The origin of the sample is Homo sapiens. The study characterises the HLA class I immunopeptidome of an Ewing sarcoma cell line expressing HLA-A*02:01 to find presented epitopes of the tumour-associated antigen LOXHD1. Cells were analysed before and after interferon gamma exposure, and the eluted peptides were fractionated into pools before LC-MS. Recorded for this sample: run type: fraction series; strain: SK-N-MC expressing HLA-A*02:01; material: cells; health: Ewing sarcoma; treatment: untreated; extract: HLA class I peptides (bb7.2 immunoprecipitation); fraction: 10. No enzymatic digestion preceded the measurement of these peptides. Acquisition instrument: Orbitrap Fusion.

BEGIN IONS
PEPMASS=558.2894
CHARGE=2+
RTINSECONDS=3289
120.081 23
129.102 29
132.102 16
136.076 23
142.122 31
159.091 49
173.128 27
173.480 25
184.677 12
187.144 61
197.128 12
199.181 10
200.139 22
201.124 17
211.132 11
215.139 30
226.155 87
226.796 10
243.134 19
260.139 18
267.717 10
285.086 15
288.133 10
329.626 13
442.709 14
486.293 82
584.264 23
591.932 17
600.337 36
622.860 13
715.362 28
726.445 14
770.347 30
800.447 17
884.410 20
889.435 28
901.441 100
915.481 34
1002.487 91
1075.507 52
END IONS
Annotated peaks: 132.102: y1, 486.293: y4, 600.337: y5, 715.362: y6, 901.441: y7, 1002.487: y8, 215.139: b2, 243.134: y2-H2O, 884.410: y7-NH3, 442.709: y7-NH3++, 197.128: b2-H2O, 187.144: a2, 226.155: internal PK, 260.139: internal TW-CO, 288.133: internal TW, 159.091: immonium W
Potential peptides:
1. ITWDNPKEL (99%)
Modified residues: none
Monoisotopic mass: 1114.5659 Da
Explained intensity: 57%
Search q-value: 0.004
Source protein: Cytoplasmic dynein 2 heavy chain 1 (DYNC2H1, Q8NCM8)
Location: 663-671
Organism: Homo sapiens
Observed mass: 1114.564 Da
Order not fixed by the main ion series: P6-E8